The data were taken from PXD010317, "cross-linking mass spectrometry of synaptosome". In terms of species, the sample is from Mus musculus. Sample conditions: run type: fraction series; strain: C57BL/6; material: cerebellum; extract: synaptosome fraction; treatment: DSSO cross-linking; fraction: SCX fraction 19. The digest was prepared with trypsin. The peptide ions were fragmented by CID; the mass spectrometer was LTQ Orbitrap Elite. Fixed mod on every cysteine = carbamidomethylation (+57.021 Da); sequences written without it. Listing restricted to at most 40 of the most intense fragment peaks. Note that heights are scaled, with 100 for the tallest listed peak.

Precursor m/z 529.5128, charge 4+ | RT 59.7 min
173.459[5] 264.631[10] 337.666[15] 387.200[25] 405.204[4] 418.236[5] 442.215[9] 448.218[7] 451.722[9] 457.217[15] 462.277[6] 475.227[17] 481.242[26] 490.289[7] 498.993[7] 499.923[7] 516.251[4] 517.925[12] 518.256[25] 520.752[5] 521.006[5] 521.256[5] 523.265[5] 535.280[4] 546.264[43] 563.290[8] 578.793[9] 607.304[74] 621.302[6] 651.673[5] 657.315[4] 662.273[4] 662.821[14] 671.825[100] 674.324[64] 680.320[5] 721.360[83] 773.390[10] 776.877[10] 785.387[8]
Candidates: {"[Carbamyl]-RTSSAQVEGGVHSLHSYEK": 0.30, "another sequence or form": 0.70}
Precursor neutral mass: 2114.022 Da
Peak assignments: 671.825 y12++ | 721.360 y13++ | 607.304 y11++ | 674.324 b6 | 546.264 b5 | 481.242 y13+++ | 387.200 b7++ | 475.227 b4 | 457.217 b4-H2O | 337.666 b6++ | 662.821 y12-H2O++ | 776.877 y14-NH3++ | 773.390 b7 | 264.631 b5-H2O++ | 451.722 b8++ | 578.793 y10++ | 785.387 y14++ | 448.218 y12+++ | 405.204 y11+++